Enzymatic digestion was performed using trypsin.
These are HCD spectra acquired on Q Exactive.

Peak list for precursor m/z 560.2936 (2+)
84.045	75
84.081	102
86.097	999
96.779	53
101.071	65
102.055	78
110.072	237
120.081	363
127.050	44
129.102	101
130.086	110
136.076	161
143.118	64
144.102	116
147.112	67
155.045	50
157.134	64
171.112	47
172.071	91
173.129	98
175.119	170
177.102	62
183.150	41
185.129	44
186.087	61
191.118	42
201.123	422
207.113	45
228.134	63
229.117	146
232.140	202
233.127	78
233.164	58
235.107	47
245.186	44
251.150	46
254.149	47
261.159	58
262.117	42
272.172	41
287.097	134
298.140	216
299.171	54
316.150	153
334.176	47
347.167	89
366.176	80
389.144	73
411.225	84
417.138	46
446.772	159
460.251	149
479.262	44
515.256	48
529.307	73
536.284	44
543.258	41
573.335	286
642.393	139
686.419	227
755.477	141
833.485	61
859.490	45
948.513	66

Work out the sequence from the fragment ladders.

A precursor at m/z 560.2936 with charge 2+ means a neutral mass of 1118.573 Da.

y-ion series, C-terminus onward, starting at 19.018 (water plus a proton):
y1 175.119: +156.101 = R
y2 232.140: +57.021 = G
y3 347.167: +115.027 = D
y4 460.251: +113.084 = L/I
y5 573.335: +113.084 = L/I
y6 686.419: +113.084 = L/I
y7 833.485: +147.066 = F
y8 948.513: +115.028 = D
MH+ minus the last y ion: 171.07 = a gap consistent with G + N

b ladder, read from the N-terminal end, beginning with a proton (1.007):
b2 172.071: +171.064 = a gap consistent with G + N
b3 287.097: +115.026 = D

Reading, N- to C-terminus: [171.064]DFLLLDGR (unresolved stretches are given as masses). Mass does not tell L from I, so L stands for either.

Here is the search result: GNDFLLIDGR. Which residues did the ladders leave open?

Gap 171.064 -> GN (171.064)
The peptide's calculated mass is 1118.572 Da.

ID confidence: confident
Peak assignments: 86.097 imm. L/I, 201.123 int. ID-CO, 120.081 imm. F, 573.335 y5, 686.419 y6, 232.140 y2, 175.119 y1, 460.251 y4, 229.117 int. ID, 287.097 b3, 172.071 b2, 347.167 y3, 948.513 y8, 833.485 y7, 261.159 int. FL, 233.164 int. FL-CO, 155.045 b2-NH3, 417.138 b4-NH3